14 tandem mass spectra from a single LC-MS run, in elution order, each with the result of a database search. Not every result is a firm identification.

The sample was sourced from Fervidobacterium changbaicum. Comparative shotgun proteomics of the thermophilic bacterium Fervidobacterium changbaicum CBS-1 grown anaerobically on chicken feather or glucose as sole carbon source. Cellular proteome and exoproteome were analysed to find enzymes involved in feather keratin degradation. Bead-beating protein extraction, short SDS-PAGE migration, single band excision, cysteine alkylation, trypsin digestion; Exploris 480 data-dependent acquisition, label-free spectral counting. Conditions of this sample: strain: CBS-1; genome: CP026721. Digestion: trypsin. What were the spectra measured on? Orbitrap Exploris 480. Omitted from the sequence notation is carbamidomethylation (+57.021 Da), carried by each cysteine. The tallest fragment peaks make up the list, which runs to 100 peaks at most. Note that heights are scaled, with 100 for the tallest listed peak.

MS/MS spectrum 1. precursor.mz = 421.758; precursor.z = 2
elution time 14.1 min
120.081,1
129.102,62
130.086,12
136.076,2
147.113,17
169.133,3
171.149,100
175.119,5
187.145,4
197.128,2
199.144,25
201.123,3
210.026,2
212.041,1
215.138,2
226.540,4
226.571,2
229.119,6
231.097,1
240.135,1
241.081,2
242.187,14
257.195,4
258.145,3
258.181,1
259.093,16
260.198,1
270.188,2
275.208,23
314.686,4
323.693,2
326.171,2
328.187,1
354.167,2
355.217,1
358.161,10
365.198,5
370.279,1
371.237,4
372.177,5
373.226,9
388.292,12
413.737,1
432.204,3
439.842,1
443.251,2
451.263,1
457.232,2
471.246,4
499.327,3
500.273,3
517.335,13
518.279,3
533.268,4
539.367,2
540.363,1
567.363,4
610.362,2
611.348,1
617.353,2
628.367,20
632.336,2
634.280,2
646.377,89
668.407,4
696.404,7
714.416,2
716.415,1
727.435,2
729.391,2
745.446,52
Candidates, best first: unassigned

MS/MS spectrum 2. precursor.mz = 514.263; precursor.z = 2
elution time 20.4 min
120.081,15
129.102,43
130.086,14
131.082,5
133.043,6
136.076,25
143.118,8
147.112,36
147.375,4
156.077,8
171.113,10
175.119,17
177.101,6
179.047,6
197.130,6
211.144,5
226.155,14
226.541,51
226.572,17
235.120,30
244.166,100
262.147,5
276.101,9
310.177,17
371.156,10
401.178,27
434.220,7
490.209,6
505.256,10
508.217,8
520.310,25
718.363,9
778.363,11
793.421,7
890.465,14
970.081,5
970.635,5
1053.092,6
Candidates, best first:
1. HPSADPLYK 99%
Intensity explained: 42%
Labelled peaks: 129.102 y_1-H2O, 147.112 y_1, 235.120 b_2, 520.310 y_4, 136.076 Y immonium, 310.177 y_2, 890.465 y_8, 130.086 y_1-NH3, 371.156 int. PSAD, 505.256 parent-H2O 2+, 718.363 b_7, 508.217 b_5, 793.421 y_7, 490.209 b_5-H2O

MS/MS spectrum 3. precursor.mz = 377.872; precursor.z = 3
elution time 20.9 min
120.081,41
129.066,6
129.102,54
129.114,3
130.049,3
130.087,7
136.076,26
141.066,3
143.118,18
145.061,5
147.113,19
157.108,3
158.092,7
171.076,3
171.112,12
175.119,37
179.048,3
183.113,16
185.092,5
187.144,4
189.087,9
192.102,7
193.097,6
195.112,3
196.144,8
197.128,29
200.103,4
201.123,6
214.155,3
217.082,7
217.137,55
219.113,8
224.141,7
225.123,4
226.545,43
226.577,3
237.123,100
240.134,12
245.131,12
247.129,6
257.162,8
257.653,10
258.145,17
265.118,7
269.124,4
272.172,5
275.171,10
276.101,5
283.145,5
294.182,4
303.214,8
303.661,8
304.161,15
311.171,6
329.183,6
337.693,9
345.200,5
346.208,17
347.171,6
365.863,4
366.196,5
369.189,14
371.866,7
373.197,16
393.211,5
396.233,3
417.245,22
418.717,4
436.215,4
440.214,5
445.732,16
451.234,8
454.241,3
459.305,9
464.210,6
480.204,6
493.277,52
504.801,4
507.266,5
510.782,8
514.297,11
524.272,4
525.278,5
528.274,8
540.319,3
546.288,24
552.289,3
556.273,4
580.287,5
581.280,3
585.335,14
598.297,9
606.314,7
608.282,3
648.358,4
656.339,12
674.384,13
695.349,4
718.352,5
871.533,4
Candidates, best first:
1. QLSEKELER 99%
Intensity explained: 18%
Labelled peaks: 175.119 y_1, 546.288 y_4, 417.245 y_3, 445.732 y_7 2+, 304.161 y_2, 674.384 y_5, 337.693 y_5 2+, 528.274 y_4-H2O, 224.141 b_2-H2O, 371.866 parent-H2O 3+, 158.092 y_1-NH3, 311.171 b_3-H2O, 329.183 b_3, 393.211 y_6-H2O 2+, 440.214 b_4-H2O, 225.123 b_2-NH3, 214.155 a_2, 157.108 y_1-H2O, 129.114 R immonium

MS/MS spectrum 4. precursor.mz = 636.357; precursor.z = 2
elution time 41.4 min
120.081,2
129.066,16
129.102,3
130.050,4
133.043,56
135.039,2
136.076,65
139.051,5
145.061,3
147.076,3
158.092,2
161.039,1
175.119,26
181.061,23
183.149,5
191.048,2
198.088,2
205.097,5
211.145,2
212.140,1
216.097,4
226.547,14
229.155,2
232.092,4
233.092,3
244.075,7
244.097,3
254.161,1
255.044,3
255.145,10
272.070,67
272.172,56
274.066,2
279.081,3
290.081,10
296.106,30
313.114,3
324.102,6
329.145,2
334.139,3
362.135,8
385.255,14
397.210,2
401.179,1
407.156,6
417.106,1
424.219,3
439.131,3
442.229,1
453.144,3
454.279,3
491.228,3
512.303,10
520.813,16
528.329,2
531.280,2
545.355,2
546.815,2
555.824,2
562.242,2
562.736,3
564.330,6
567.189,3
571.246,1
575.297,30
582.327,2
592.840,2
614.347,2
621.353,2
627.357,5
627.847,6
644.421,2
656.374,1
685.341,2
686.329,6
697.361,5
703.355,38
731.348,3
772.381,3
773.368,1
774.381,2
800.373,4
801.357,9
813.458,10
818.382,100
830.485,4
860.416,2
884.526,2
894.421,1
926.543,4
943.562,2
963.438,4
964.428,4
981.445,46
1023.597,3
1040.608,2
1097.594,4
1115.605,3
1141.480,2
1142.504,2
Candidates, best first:
1. SGSPLGEVTIRR 90%
Intensity explained: 13%
Labelled peaks: 175.119 y_1, 520.813 y_9 2+, 512.303 y_9-NH3 2+, 813.458 y_7-NH3, 627.847 parent-NH3 2+, 564.330 y_10 2+, 627.357 parent-H2O 2+, 232.092 b_3, 926.543 y_8-NH3, 830.485 y_7, 1097.594 b_11, 1023.597 y_9-NH3, 145.061 b_2, 424.219 b_5-H2O, 528.329 y_4-NH3, 158.092 y_1-NH3, 943.562 y_8, 329.145 b_4, 644.421 y_5, 545.355 y_4, 592.840 y_11 2+, 442.229 b_5

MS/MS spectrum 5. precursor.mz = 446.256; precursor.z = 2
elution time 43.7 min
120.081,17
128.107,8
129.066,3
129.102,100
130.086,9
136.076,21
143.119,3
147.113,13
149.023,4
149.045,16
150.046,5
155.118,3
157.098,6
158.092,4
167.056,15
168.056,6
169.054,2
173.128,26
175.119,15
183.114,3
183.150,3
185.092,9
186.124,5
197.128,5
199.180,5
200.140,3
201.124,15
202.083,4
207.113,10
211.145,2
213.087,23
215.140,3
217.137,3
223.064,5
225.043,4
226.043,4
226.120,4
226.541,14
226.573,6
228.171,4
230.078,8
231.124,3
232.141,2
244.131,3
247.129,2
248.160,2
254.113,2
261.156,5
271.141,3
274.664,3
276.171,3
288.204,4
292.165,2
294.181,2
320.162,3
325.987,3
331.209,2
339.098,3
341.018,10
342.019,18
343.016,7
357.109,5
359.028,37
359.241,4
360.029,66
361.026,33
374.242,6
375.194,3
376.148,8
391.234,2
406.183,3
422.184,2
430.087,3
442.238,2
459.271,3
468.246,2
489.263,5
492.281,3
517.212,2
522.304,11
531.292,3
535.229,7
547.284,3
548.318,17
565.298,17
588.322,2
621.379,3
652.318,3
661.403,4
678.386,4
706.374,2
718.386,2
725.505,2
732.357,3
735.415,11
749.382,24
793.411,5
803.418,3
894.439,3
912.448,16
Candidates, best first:
1. GVNVYAIR 85%
Intensity explained: 22%
Labelled peaks: 129.102 a_2, 136.076 Y immonium, 175.119 y_1, 735.415 y_6, 522.304 y_4, 157.098 b_2, 158.092 y_1-NH3, 288.204 y_2, 359.241 y_3, 621.379 y_5, 271.141 b_3, 718.386 y_6-NH3, 254.113 b_3-NH3

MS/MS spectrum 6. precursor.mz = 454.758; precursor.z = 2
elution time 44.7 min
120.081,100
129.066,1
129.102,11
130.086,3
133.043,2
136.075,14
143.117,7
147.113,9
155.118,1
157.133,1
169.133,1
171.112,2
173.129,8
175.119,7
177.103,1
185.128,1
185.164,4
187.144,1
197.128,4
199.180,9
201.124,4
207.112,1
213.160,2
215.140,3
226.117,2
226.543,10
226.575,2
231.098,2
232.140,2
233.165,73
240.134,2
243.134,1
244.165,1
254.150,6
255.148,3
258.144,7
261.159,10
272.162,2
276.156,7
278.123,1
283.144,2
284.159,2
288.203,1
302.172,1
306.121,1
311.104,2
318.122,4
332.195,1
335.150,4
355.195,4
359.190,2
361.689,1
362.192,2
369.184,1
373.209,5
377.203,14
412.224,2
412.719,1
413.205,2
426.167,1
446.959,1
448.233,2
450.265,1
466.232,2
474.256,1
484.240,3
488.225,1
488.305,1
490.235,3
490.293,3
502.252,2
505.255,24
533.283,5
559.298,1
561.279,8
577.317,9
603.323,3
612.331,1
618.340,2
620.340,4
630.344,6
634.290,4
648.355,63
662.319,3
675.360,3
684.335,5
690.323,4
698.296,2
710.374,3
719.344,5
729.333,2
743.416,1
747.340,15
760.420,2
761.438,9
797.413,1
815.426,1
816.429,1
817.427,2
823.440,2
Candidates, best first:
1. FIASLTEK 99%
Intensity explained: 61%
Labelled peaks: 120.081 F immonium, 233.165 a_2, 648.355 y_6, 377.203 y_3, 129.102 y_1-H2O, 261.159 b_2, 761.438 y_7, 147.113 y_1, 577.317 y_5, 173.129 int. SL-CO, 276.156 y_2, 258.144 y_2-H2O, 630.344 y_6-H2O, 254.150 int. IAS-H2O, 373.209 int. ASLT, 197.128 int. LT-H2O, 201.124 int. SL, 130.086 y_1-NH3, 215.140 int. LT, 231.098 int. TE, 272.162 int. IAS, 284.159 int. SLT-H2O, 359.190 y_3-H2O, 187.144 int. LT-CO, 185.128 int. IA, 332.195 b_3, 157.133 int. IA-CO, 302.172 int. SLT

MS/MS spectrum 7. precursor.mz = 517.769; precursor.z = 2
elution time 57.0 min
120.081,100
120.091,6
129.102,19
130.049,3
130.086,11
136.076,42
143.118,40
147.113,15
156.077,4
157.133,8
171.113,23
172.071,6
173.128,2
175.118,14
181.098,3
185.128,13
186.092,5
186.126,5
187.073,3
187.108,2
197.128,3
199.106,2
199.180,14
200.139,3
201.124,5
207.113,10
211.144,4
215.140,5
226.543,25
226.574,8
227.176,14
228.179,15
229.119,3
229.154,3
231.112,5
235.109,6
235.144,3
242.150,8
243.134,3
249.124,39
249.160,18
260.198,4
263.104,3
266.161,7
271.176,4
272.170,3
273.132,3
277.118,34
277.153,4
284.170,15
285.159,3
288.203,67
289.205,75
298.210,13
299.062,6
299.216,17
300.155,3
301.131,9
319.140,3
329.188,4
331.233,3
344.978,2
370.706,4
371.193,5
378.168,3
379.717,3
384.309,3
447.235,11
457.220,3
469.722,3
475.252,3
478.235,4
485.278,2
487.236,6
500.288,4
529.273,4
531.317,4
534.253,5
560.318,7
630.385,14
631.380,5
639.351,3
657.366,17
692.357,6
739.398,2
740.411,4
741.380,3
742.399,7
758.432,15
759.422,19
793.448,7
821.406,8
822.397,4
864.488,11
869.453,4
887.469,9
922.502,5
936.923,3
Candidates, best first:
1. FETPLYHK 99%
Intensity explained: 37%
Labelled peaks: 120.081 F immonium, 136.076 Y immonium, 249.124 a_2, 277.118 b_2, 129.102 y_1-H2O, 657.366 y_5, 284.170 y_2, 758.432 y_6, 147.113 y_1, 130.086 y_1-NH3, 447.235 y_3, 887.469 y_7, 266.161 y_2-H2O, 560.318 y_4, 371.193 y_6-NH3 2+, 329.188 y_5 2+, 740.411 y_6-H2O, 370.706 y_6-H2O 2+, 869.453 y_7-H2O, 741.380 y_6-NH3, 379.717 y_6 2+, 475.252 int. TPLY, 378.168 b_3

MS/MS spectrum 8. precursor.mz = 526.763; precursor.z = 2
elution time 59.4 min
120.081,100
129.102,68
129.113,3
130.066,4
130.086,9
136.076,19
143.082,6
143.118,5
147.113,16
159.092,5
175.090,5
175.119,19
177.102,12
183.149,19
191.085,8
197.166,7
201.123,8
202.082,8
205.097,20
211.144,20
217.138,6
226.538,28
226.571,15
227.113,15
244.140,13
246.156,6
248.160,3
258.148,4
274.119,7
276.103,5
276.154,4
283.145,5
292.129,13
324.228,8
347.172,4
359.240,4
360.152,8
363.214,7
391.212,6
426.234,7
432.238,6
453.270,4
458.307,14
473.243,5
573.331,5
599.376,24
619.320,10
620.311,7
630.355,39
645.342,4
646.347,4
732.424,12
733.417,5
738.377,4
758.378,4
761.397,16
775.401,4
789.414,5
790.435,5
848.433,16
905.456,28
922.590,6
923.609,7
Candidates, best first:
1. FGSMGDVLAR 99%
Intensity explained: 40%
Labelled peaks: 120.081 F immonium, 630.355 y_6, 905.456 y_9, 205.097 b_2, 175.119 y_1, 848.433 y_8, 761.397 y_7, 458.307 y_4, 292.129 b_3, 177.102 a_2, 274.119 b_3-H2O, 246.156 y_2, 573.331 y_5, 276.103 int. GSM, 359.240 y_3, 129.113 R immonium

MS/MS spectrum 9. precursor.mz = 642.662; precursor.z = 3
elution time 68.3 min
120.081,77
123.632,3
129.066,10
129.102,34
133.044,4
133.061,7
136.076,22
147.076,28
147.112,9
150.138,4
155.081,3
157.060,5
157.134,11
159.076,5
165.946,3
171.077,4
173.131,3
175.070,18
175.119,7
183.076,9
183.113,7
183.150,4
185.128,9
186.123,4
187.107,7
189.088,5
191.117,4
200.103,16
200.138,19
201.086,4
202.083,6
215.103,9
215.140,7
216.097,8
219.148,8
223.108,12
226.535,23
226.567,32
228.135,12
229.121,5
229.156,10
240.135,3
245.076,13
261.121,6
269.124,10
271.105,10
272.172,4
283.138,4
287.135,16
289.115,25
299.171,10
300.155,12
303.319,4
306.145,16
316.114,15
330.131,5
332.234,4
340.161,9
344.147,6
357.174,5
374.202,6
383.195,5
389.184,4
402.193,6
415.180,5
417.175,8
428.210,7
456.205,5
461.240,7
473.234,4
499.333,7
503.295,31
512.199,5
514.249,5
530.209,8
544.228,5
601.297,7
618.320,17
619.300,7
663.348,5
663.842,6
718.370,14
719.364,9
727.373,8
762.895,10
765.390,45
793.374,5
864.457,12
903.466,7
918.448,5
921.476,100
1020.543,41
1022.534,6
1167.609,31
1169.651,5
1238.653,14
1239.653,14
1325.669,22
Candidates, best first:
1. SSNLAQSAFVGVFDGNGKK 99%
Intensity explained: 66%
Labelled peaks: 921.476 y_9, 120.081 F immonium, 765.390 y_7, 1020.543 y_10, 129.102 y_1-H2O, 503.295 y_5, 1167.609 y_11, 147.076 a_2, 289.115 b_3, 1325.669 y_13, 200.138 int. NL-CO, 175.070 b_2, 618.320 y_6, 200.103 int. AQ, 287.135 int. AQS, 306.145 int. SAF, 718.370 y_14-H2O 2+, 1239.653 y_12 isotope, 1238.653 y_12, 228.135 int. NL, 864.457 y_8, 157.134 int. LA-CO, 762.895 y_15 2+, 271.105 b_3-H2O, 299.171 int. NLA, 269.124 int. AQS-H2O, 185.128 int. LA, 147.112 y_1, 727.373 y_14 2+, 216.097 int. QS, 601.297 b_6, 461.240 y_9 2+, 903.466 y_9-H2O, 402.193 b_4, 202.083 int. SN, 374.202 a_4, 261.121 a_3, 663.348 y_13 2+, 157.060 b_2-H2O, 159.076 int. SA, 383.195 y_7 2+, 456.205 b_5-NH3, 473.234 b_5, 332.234 y_3, 186.123 int. GK

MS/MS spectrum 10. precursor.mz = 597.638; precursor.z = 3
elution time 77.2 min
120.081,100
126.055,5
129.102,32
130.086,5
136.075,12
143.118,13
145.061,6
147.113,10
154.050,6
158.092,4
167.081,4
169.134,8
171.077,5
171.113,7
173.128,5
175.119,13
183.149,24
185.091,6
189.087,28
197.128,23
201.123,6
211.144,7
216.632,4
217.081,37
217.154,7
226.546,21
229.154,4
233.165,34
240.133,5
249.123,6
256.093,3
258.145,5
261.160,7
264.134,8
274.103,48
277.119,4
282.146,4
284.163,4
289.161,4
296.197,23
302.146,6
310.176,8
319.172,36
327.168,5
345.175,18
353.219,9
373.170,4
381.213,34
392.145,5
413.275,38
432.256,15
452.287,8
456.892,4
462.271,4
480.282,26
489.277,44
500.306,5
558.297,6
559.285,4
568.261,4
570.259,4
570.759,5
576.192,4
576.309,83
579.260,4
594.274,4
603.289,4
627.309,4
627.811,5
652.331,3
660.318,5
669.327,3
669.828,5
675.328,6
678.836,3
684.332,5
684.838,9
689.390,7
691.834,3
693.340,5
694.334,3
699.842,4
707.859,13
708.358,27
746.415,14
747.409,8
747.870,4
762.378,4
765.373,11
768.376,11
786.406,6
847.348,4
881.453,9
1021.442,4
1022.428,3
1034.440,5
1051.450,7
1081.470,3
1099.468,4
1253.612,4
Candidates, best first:
1. FLFEDEKLSIEEYK with an M+1 precursor 80%
Labelled peaks: 120.081 F immonium, 233.165 a_2, 129.102 y_1-H2O, 136.075 Y immonium, 765.373 y_12 2+, 768.376 y_6, 147.113 y_1, 881.453 y_7, 310.176 y_2, 261.160 b_2, 130.086 y_1-NH3, 627.811 y_10 2+ isotope, 627.309 y_10 2+, 568.261 y_4, 1253.612 y_10, 691.834 y_11 2+

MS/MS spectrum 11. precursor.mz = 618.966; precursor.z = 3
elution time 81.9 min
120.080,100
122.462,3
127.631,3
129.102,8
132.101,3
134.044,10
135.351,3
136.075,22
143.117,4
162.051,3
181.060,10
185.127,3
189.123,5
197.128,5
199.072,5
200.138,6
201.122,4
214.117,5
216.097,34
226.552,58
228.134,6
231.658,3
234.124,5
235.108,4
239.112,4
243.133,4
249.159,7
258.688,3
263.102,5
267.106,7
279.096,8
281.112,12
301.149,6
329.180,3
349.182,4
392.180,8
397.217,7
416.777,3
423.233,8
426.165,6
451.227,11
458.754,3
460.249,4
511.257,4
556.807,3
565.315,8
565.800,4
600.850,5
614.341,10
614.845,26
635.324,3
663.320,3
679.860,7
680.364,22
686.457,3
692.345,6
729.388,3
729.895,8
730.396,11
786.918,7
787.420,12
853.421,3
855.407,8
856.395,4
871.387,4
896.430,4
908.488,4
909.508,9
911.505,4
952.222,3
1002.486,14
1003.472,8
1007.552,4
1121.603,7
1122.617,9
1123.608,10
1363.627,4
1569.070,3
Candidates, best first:
1. SQLYDFVFYGHTHQL 99%
Intensity explained: 32%
Labelled peaks: 120.080 F immonium, 216.097 b_2, 136.075 Y immonium, 855.407 y_7, 392.180 int. LYD, 397.217 y_3, 692.345 y_6, 426.165 int. YDF, 199.072 b_2-NH3, 1363.627 y_11, 243.133 y_2-NH3, 329.180 b_3, 132.101 y_1, 635.324 y_5

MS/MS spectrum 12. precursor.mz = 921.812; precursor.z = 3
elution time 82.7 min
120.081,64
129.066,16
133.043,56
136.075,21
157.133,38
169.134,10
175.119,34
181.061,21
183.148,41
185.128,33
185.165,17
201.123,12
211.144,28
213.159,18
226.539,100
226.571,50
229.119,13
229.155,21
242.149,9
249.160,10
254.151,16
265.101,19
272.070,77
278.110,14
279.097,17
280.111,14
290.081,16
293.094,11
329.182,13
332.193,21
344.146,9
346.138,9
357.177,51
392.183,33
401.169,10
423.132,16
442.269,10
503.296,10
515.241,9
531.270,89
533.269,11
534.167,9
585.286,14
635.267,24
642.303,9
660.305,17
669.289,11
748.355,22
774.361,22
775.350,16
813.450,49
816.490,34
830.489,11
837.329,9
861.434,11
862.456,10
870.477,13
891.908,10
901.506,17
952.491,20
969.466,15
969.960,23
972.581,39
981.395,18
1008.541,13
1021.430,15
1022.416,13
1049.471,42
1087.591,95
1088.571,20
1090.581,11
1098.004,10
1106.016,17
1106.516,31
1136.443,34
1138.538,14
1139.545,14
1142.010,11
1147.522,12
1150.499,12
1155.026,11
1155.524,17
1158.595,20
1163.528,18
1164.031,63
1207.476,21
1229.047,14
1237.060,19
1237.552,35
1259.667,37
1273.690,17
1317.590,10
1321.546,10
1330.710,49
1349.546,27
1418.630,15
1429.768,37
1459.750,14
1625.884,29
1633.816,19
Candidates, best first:
1. IAGDIDYIYNPVGLTAGEAEQLKGQK 99%
Intensity explained: 27%
Labelled peaks: 1087.591 y_10, 357.177 b_4, 813.450 y_16 2+, 157.133 a_2, 1259.667 y_12, 1429.768 y_14, 392.183 int. IDY, 185.128 b_2, 1625.884 y_16, 748.355 b_7, 332.193 y_3, 136.075 Y immonium, 1158.595 y_11, 901.506 y_8, 254.151 int. PVG, 1139.545 b_10 isotope, 1138.538 b_10, 585.286 b_6, 329.182 a_4, 870.477 y_17 2+, 1008.541 y_19 2+, 830.489 y_7, 861.434 b_8, 401.169 int. GDID, 344.146 int. DID, 242.149 b_3

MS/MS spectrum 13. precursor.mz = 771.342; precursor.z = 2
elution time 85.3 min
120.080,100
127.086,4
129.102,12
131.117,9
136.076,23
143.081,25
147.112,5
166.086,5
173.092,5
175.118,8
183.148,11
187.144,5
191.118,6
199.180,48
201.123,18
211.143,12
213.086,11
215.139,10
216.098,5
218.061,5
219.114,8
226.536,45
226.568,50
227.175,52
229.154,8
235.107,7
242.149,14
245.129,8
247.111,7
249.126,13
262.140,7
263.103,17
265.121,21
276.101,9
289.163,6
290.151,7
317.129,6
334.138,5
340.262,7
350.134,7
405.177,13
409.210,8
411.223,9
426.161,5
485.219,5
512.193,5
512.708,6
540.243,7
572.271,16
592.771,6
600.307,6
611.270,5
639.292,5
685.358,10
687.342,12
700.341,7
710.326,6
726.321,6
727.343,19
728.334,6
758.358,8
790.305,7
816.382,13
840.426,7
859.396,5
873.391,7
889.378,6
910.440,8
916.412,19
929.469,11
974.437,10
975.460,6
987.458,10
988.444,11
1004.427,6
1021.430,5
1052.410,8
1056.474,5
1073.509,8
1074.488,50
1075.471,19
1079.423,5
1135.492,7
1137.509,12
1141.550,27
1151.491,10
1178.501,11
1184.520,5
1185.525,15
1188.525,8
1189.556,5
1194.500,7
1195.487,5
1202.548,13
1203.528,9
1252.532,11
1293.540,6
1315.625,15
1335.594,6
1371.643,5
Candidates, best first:
1. AAFDYAMDHGVVM[Oxidation]V 75%
Labelled peaks: 120.080 F immonium, 143.081 b_2, 136.076 Y immonium, 265.121 y_2, 201.123 y_2-CH4SO, 405.177 b_4, 1137.509 y_10, 1252.532 y_11, 1178.501 b_11, 974.437 y_9, 1073.509 y_10-CH4SO, 910.440 y_9-CH4SO, 290.151 b_3, 350.134 int. DYA, 247.111 y_2-H2O, 1335.594 y_12-CH4SO, 639.292 b_12 2+, 334.138 int. AFD, 1079.423 b_10

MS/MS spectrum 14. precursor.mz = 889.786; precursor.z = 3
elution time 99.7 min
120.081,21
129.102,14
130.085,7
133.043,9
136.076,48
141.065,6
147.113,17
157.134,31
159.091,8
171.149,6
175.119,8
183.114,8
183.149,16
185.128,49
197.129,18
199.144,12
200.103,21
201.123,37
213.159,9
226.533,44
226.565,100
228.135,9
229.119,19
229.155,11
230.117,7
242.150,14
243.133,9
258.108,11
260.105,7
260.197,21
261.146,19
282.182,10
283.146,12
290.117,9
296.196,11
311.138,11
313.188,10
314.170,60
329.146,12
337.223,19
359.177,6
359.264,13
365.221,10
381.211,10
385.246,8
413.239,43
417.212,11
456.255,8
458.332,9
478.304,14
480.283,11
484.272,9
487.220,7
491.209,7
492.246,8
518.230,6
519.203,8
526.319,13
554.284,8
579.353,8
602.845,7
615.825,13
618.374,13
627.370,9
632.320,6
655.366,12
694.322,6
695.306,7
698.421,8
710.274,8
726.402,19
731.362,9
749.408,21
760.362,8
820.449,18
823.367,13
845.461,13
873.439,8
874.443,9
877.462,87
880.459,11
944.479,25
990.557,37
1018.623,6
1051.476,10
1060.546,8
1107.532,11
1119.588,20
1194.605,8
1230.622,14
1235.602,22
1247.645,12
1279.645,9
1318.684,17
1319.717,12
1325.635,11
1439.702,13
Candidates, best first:
1. ALEVIEAM[Oxidation]AYQ[Deamidated]IAQEIGAMCVVLK 75%
2. ALEVIEAM[Oxidation]AYQIAQEIGAMCVVLK with an M+1 precursor 15%
Labelled peaks for the leading candidate: 877.462 y_8, 314.170 b_3, 185.128 b_2, 136.076 Y immonium, 413.239 b_4, 201.123 int. EV-CO, 990.557 y_9, 157.134 a_2, 944.479 b_9, 200.103 int. AQ, 749.408 y_6, 260.197 y_2, 1119.588 y_10, 229.119 int. EV, 726.402 b_7, 820.449 y_7, 147.113 y_1, 1318.684 y_12, 129.102 y_1-H2O, 242.150 int. IGA, 1230.622 y_11-NH3, 359.264 y_3, 526.319 b_5, 329.146 int. AQE, 1247.645 y_11, 199.144 int. VV, 655.366 b_6, 258.108 int. QE, 1107.532 b_10, 313.188 int. IAQ, 213.159 int. VI, 458.332 y_4, 243.133 int. LE, 290.117 int. AM[Oxidation]A, 627.370 a_6, 133.043 C(cam) immonium, 385.246 a_4, 873.439 b_8, 260.105 int. CV, 130.085 y_1-NH3, 359.177 int. CVV, 171.149 int. VV-CO